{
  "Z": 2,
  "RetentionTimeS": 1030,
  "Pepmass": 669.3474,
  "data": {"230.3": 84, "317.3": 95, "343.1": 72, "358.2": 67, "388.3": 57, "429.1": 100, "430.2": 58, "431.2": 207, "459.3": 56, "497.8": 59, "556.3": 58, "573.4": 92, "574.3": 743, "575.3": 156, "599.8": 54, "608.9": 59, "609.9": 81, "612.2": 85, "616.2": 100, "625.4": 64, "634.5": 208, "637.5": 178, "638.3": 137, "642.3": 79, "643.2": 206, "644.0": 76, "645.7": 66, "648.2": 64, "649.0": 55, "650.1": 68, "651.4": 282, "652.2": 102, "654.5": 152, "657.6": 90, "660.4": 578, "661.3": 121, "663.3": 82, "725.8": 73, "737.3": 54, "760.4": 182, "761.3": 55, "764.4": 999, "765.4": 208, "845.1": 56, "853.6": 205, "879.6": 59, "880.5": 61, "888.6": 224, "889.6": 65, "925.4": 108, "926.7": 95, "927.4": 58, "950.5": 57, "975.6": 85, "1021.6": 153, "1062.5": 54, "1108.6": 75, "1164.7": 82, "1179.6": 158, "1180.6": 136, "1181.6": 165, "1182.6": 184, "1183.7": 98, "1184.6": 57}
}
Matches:
- [TMT6plex]-SAADSVQSSTR	secure
Calculated monoisotopic mass: 1336.6786 Da | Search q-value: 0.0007 | Protein: Protein FAM83G (FAM83G, A6ND36) | Position in protein: 722-732 | Protein's organism: Homo sapiens | Order not fixed by the main ion series: S5-V6, T10-R11
Fragment assignments:
317.3 b1
388.3 b2
431.2 a3 or y8-H2O^2
459.3 b3
556.3 b4-H2O
574.3 b4
575.3 b4+i
660.4 p-H2O^2
760.4 b6
761.3 b6+i
764.4 y7
765.4 y7+i
888.6 b7
889.6 b7+i
950.5 y9
975.6 b8
1021.6 y10
1062.5 b9

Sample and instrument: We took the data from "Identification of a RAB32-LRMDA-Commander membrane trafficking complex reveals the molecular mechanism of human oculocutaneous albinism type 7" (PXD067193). Organism(s): Homo sapiens. GFP-trap pulldowns from stably transduced cells; on-bead reduction, alkylation, trypsin digestion; TMT 10plex/TMTpro16 labelling, pooling, high-pH RP fractionation; nano-LC Orbitrap Fusion SPS-MS3 data-dependent acquisition; Proteome Discoverer quantification. The protease used was trypsin. Method used for fragmentation: CID. The fragment scans are low resolution (about ±0.5 m/z).